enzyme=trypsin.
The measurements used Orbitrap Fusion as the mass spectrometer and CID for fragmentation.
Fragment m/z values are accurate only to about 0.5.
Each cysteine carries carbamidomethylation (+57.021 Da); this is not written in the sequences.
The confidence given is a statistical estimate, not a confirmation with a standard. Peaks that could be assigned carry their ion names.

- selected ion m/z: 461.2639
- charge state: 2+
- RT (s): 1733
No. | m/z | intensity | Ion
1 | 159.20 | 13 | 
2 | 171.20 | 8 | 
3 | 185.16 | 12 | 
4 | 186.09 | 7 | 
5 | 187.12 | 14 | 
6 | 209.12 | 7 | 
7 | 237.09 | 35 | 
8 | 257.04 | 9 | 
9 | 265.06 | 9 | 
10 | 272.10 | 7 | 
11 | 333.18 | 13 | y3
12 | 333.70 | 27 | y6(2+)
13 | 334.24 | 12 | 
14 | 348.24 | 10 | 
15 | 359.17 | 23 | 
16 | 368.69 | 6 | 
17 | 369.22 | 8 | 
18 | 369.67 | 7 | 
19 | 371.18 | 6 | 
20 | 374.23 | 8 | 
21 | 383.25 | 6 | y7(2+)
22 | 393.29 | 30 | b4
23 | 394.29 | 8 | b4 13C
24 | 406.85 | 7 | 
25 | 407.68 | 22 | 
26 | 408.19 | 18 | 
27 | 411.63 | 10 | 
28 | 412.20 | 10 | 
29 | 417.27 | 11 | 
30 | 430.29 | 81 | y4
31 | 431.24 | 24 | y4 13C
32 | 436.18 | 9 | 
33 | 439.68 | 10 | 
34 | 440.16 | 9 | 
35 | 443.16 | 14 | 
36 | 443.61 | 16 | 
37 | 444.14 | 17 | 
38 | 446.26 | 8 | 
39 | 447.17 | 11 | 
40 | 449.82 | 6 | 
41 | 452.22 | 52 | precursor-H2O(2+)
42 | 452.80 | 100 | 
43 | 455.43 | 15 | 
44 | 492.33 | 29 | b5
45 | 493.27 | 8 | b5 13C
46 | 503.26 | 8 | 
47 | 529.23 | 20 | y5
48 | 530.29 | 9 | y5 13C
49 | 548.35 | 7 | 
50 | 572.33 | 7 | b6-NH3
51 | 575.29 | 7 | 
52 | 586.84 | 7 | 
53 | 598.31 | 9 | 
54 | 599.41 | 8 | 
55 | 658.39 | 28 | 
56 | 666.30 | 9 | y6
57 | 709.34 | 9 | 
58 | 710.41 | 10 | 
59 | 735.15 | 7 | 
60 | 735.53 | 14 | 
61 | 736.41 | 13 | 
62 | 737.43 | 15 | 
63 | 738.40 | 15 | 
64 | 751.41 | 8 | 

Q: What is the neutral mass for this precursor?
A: Mass (neutral) 920.513 Da, computed as (m/z − 1.00728) × 2.

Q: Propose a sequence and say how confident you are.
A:
- VGVHVPTGR (99%)

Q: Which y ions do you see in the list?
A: y3, y4, y5, y6 and y7.

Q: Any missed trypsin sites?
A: No.